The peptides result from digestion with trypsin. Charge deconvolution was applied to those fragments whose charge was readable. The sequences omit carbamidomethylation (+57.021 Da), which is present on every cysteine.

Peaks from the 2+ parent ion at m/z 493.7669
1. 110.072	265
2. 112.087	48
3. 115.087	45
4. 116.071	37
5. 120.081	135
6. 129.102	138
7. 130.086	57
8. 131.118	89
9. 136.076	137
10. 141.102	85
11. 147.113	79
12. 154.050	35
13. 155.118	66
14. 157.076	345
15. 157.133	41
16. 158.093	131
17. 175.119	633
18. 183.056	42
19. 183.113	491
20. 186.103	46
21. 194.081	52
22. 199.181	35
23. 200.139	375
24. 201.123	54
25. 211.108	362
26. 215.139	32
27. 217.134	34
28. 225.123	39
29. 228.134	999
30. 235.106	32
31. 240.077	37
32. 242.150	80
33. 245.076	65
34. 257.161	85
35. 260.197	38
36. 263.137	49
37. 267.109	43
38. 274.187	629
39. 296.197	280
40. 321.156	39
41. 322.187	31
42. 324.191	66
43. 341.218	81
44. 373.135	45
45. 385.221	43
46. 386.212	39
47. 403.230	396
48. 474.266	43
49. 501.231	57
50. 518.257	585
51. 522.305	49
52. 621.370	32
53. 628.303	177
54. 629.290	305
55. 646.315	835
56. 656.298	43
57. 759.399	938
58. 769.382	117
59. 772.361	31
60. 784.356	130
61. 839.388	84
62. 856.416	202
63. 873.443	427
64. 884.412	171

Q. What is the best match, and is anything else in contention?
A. LNIQDEVR
Conf.: 0.99
Close rivals: none

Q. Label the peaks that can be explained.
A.
| m/z | ion |
|---|---|
| 112.087 | imm(R-NH3) |
| 158.093 | y1-NH3 |
| 175.119 | y1 |
| 200.139 | a2 |
| 211.108 | b2-NH3 |
| 228.134 | b2 |
| 242.150 | int(IQ) |
| 245.076 | int(DE) |
| 257.161 | y2-NH3 |
| 274.187 | y2 |
| 324.191 | b3-NH3 |
| 341.218 | b3 |
| 373.135 | int(QDE) |
| 385.221 | y3-H2O |
| 403.230 | y3 |
| 501.231 | y4-NH3 |
| 518.257 | y4 |
| 628.303 | y5-H2O |
| 629.290 | y5-NH3 |
| 646.315 | y5 |
| 759.399 | y6 |
| 856.416 | y7-NH3 |
| 873.443 | y7 |

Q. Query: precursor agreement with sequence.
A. Taking 493.7669 as the calculated m/z, the error equals 0.0 ppm.

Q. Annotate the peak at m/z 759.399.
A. The signal at m/z 759.399 is annotated y6: the last 6 residues (IQDEVR), charge 1+.

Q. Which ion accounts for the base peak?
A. The signal at m/z 228.134 is annotated b2: the first 2 residues (LN), charge 1+.

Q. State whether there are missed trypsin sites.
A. None present.